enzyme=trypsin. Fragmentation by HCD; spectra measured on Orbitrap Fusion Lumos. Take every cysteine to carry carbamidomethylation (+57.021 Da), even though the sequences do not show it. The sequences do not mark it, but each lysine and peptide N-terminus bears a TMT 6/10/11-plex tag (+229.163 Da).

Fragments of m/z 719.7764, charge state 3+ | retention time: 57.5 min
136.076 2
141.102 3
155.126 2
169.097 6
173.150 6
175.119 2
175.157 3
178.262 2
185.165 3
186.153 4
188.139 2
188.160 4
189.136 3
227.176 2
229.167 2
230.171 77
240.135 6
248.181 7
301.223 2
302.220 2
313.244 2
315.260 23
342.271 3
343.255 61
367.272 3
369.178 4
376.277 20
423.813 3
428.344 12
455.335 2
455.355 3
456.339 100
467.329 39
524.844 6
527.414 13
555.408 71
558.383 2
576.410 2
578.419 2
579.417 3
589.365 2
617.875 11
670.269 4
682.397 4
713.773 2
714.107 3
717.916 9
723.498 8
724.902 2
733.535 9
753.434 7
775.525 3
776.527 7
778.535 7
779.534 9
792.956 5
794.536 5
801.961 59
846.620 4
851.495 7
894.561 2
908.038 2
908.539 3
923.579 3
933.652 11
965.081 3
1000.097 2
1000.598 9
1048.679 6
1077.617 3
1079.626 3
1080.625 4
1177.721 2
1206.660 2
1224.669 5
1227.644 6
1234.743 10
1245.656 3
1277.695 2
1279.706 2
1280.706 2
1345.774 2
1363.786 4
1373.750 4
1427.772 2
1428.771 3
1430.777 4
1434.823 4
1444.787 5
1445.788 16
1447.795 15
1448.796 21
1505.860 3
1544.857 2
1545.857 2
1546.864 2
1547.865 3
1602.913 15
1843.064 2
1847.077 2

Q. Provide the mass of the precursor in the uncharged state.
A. The expression (m/z − 1.00728) × 3 evaluates to 2156.307 Da.

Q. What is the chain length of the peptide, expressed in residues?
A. The peptide has 14 residues.

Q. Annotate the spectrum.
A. 141.102 int PA-28 | 169.097 int PA | 230.171 intact tag | 240.135 int PAA | 315.260 a1 | 343.255 b1 | 367.272 y2^2+ | 369.178 int PAAE | 376.277 y1 | 423.813 y3^2+ | 428.344 a2 | 456.339 b2 | 467.329 y4^2+ | 524.844 y5^2+ | 527.414 a3 | 555.408 b3 | 558.383 int SLK | 589.365 y6^2+ | 617.875 y7^2+ | 682.397 y8^2+ | 713.773 p-18^3+ | 714.107 p-17^3+ | 717.916 y9^2+ | 723.498 b5 | 733.535 y2 | 753.434 y10^2+ | 776.527 b6-18 | 792.956 y11-18^2+ | 794.536 b6 | 801.961 y11^2+ | 846.620 y3 | 851.495 y12^2+ | 908.038 y13^2+ | 908.539 y13^2+ isotope | 923.579 b7 | 933.652 y4 | 1048.679 y5 | 1177.721 y6 | 1206.660 b10-18 | 1224.669 b10 | 1234.743 y7 | 1345.774 y8-18 | 1363.786 y8 | 1434.823 y9 | 1505.860 y10 | 1602.913 y11

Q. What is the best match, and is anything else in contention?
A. LLVPAAEGEDSLKK
Assignment confidence: confident